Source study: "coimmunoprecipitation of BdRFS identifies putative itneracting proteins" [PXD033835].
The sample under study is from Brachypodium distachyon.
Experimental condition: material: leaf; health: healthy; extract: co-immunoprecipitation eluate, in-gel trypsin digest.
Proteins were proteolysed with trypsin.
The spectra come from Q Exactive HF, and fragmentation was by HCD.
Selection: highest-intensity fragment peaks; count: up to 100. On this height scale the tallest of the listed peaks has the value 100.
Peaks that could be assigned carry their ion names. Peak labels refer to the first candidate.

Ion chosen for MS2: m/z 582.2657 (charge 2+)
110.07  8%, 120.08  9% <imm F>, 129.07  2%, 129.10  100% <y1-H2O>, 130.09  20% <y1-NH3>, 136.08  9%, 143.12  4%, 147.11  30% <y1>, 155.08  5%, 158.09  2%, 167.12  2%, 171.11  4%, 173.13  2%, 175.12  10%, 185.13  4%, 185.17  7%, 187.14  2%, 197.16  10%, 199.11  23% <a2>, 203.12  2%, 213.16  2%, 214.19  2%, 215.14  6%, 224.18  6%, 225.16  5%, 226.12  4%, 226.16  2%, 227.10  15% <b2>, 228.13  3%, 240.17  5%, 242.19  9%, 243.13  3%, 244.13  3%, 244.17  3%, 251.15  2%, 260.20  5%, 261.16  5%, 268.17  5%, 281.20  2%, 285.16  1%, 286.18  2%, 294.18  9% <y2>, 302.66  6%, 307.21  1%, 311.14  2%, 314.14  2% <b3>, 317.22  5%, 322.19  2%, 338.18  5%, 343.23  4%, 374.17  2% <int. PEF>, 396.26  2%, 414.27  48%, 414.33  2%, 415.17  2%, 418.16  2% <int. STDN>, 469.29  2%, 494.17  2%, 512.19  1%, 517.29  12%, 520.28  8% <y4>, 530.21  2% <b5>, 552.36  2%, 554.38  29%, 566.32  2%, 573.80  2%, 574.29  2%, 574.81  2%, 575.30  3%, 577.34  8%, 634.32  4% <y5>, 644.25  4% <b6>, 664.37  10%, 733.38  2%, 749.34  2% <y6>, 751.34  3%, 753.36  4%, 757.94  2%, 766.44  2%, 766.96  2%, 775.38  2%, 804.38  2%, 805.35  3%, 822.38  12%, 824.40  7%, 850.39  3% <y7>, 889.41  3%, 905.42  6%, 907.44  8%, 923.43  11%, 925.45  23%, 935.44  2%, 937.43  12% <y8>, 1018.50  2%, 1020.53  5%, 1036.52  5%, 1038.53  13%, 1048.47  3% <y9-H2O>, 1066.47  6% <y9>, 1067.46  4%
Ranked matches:
* PESTDNPEFK - firm, 99%
Mods: none; Molecular formula: C50H74N12O20; Explained intensity: 38%; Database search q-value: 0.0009; Taxon: Brachypodium distachyon; Precursor neutral mass: 1162.517 Da